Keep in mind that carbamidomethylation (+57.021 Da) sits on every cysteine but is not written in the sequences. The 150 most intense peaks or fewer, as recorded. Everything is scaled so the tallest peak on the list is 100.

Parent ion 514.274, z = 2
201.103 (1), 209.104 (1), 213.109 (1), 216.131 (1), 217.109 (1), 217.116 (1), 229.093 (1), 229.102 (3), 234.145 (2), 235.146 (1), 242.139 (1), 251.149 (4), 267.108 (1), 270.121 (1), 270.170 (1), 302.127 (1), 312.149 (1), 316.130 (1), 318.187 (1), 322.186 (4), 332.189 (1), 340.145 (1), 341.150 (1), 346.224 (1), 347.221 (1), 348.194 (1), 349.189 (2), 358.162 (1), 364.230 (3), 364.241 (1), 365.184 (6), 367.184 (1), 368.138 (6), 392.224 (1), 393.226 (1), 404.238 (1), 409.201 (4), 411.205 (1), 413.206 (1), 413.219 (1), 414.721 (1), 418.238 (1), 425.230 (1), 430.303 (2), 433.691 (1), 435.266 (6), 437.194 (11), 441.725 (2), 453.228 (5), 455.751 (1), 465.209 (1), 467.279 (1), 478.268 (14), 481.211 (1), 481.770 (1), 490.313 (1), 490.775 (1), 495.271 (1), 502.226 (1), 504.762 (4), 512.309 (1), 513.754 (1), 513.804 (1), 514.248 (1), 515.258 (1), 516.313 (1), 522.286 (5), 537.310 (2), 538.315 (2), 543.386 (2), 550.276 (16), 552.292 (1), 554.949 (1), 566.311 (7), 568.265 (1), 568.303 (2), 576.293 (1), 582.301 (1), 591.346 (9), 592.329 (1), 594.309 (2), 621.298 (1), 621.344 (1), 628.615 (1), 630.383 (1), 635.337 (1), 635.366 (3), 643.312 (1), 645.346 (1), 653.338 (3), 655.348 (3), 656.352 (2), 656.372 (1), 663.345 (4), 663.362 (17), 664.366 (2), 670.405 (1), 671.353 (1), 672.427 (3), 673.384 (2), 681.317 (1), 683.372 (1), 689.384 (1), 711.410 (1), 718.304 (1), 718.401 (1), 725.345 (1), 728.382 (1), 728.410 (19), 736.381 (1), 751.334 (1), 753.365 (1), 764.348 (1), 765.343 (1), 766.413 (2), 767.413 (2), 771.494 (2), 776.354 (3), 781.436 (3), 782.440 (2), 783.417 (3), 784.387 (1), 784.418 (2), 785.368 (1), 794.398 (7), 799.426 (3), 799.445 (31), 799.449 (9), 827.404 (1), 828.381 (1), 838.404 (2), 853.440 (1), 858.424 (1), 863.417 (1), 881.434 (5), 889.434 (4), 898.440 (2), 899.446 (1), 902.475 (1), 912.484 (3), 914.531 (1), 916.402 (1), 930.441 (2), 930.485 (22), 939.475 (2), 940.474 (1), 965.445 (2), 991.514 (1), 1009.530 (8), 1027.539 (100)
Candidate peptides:
#1 PMAHLLMSK (prob. 99%)
Modifications: none; Calculated mass: 1026.5354 Da; Intensity explained: 59%; Bond coverage: 8 of 8; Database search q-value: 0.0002; Organism: Akkermansia muciniphila; Observed mass: 1026.533 Da
Ions assigned: a2 (201.103); y2-H2O (216.131); y2-NH3 (217.116); b2 (229.102); y2 (234.145); int(AHL) (322.186); b6 2+ (332.189); int(MAH) (340.145); int(HLL) (364.230); y3 (365.184); a4 (409.201); b4 (437.194); int(MAHL) (453.228); y4 (478.268); int(HLLM) (495.271); a5 (522.286); b5 (550.276); y5 (591.346); a6 (635.366); b6-H2O (645.346); b6 (663.362); b6 iso1 (664.366); y6 (728.410); a7 (766.413); a7 iso1 (767.413); y7-H2O (781.436); y7-H2O iso1 (782.440); b7 (794.398); y7 (799.449); a8 (853.440); b8-H2O (863.417); b8 (881.434); y8-H2O (912.484); y8 (930.485); precursor (1027.539)

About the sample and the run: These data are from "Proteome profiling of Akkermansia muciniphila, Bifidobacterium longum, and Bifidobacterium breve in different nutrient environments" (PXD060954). The sample under study is from Akkermansia muciniphila ATCC BAA-835. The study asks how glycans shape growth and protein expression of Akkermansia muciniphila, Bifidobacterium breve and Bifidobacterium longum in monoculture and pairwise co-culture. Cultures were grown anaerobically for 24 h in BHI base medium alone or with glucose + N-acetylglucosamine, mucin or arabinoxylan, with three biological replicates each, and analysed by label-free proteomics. Sample conditions: strain: ATCC BAA-835; treatment: monoculture; medium: BHI base medium; material: cell pellet; time: 24 h. The protease here was trypsin. The instrument was timsTOF Pro.